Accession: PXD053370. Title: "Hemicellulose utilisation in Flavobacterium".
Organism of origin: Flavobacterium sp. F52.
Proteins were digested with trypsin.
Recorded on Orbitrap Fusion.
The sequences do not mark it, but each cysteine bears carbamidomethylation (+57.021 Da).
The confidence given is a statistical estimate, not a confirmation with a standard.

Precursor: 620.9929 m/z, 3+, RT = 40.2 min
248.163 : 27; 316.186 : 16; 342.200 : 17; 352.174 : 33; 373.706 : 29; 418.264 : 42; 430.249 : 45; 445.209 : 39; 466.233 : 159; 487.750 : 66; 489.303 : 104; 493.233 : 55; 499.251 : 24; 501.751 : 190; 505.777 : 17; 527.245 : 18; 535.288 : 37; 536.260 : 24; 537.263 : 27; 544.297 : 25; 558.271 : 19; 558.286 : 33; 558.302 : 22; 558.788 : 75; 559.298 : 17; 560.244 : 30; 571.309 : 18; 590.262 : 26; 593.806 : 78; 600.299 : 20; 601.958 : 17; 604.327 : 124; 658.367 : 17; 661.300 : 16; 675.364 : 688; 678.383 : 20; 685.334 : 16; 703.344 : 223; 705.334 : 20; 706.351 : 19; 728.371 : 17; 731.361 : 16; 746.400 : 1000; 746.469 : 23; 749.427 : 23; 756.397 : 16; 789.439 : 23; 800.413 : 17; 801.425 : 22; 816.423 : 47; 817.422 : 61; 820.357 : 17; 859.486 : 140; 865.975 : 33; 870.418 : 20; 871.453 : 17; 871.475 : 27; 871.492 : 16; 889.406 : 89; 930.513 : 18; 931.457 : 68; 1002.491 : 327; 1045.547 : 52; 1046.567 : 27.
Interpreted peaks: y2 +TK (248.16) | y4 +GI (418.26) | y5 +A (489.30) | y6 +D (604.33) | y7 +A (675.36) | y8 +A (746.40) | y8^2 (373.71) | y9 +I (859.49) | y9^2 (430.25) | y10 +A (930.51) | y11 +D (1045.55) | b5 (590.26) | b6 +L (703.34) | b6^2 (352.17) | b7 +I (816.42) | b8 +D (931.46) | b8^2 (466.23) | b9 +A (1002.49) | b9^2 (501.75) | b10^2 +I (558.29) | b11^2 +A (593.81) | y12-NH3^2 (571.31) | b6-H2O (685.33) | b9-NH3^2 (493.23) | internal LID (342.20)
Top hit: MNKSELIDAIAADAGITK
Probability correct: 99%
Molecular formula: C79H137N21O28S | Calculated mass: 1859.9663 Da | Explained intensity: 77% | Backbone bonds with an ion: 11 of 17 | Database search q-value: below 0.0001 | Protein match: DNA-binding protein HU-beta (hupB, A0A1G5JGU9) | Residues the ladder does not order: M1-E5, G15-I16, T17-K18